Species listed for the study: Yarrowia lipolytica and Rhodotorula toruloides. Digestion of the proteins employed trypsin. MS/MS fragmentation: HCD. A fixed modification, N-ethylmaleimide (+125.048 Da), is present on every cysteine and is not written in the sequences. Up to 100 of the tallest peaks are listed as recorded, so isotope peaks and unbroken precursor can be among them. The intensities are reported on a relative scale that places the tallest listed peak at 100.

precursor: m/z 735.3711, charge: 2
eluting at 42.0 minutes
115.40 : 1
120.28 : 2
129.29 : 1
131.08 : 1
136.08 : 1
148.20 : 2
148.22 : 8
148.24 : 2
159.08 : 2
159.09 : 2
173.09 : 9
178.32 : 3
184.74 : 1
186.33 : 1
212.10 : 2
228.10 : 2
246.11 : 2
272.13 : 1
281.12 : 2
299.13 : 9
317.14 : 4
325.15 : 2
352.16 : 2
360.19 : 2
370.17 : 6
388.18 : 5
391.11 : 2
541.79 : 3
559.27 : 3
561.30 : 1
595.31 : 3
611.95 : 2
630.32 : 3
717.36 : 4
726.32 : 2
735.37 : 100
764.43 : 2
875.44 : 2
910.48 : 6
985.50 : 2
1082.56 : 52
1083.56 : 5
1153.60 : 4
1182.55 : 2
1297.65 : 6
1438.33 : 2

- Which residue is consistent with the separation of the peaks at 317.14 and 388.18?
  The gap is 71.04, which matches alanine (A), residue mass 71.04.

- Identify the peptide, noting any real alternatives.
  SASAAPAYRPPVEPG
Probability: 0.99
Alternatives: none

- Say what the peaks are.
  y2 +PG = 173.09 | y6 = 595.31 | y9 +AYR = 985.50 | y10 +P = 1082.56 | y10 2+ = 541.79 | y11 +A = 1153.60 | b2 +SA = 159.08 | b3 +S = 246.11 | b4 +A = 317.14 | b5 +A = 388.18 | b9 = 875.44 | b13 = 1297.65 | b3-H2O = 228.10 | b4-H2O = 299.13 | b5-H2O = 370.17 | a2 = 131.08 | a5 = 360.19 | parent 2+ = 735.37 | imm(Y) = 136.08 | y10 M+1 = 1083.56

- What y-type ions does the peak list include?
  y2, y6, y9, y10 and y11.